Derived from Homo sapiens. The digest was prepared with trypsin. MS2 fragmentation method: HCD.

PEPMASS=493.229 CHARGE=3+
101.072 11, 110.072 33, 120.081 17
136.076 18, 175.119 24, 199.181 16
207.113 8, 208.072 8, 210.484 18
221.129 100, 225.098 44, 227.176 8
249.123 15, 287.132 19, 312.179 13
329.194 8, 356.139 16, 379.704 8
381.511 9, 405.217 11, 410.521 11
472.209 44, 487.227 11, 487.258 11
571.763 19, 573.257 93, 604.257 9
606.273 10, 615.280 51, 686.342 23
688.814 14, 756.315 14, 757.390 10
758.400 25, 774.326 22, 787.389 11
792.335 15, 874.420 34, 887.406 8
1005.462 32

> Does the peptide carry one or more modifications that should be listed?
Yes: carbamidomethylation on C10.

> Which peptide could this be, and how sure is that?
TFSHMSTLTC(+57.02)HR
How sure: confident, 99%

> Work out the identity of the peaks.
175.119 -> y1 +R; 312.179 -> y2 +H; 472.209 -> y3 +C(+57.02); 573.257 -> y4 +T; 287.132 -> y4^2+; 686.342 -> y5 +L; 787.389 -> y6 +T; 874.420 -> y7 +S; 1005.462 -> y8 +M; 571.763 -> y9^2+ +H; 381.511 -> y9^3+; 615.280 -> y10^2+ +S; 410.521 -> y10^3+; 688.814 -> y11^2+ +F; 249.123 -> b2 +TF; 604.257 -> b5 +SHM; 792.335 -> b7 +ST; 606.273 -> y10-H2O^2+; 774.326 -> b7-H2O; 887.406 -> b8-H2O; 221.129 -> a2; 487.227 -> p-H2O^3+; 225.098 -> int SH; 356.139 -> int SHM; 110.072 -> imm(H); 120.081 -> imm(F)